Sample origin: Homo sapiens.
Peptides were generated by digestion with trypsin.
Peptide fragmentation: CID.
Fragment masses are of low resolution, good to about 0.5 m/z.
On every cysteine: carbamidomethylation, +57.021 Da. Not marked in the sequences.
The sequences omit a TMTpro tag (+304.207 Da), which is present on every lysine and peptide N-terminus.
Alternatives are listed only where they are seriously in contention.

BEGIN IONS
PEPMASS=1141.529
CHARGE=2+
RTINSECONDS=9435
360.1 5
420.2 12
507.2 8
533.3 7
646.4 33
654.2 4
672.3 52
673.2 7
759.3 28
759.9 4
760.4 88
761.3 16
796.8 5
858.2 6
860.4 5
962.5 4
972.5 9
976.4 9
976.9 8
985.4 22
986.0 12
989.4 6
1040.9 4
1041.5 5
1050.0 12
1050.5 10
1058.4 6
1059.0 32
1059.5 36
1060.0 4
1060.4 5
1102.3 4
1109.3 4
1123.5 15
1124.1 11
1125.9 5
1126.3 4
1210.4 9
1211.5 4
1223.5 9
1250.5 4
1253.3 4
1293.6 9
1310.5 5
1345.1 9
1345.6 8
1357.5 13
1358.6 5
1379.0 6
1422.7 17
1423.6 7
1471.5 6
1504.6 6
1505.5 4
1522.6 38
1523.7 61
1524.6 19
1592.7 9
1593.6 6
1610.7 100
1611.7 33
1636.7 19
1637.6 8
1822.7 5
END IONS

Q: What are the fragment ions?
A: b1 = 420.2; b2 = 533.3; b3 = 646.4; y5-H2O = 654.2; y5 = 672.3; y5 isotope = 673.2; y6 = 759.3; b4 = 760.4; b4 isotope = 761.3; y7 = 860.4; b6 = 972.5; y8 = 989.4; b7-H2O = 1041.5; b7 = 1059.5; y10 = 1223.5; b9 = 1293.6; y11 = 1310.5; b10 = 1422.7; b10 isotope = 1423.6; y13-H2O = 1504.6; y13-H2O isotope = 1505.5; y13 = 1522.6; b11 = 1523.7; b11 isotope = 1524.6; b12-H2O = 1592.7; b12 = 1610.7; b12 isotope = 1611.7; y14 = 1636.7; y14 isotope = 1637.6; b14 = 1822.7

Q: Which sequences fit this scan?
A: DILNPDSSM[+15.9949]ETSPDFFF [very high]

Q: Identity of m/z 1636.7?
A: It is y14 at m/z 1636.7: the last 14 residues (NPDSSMETSPDFFF), charge 1+.

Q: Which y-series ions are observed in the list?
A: y5, y6, y7, y8, y10, y11, y13 and y14.

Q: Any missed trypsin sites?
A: No missed cleavages.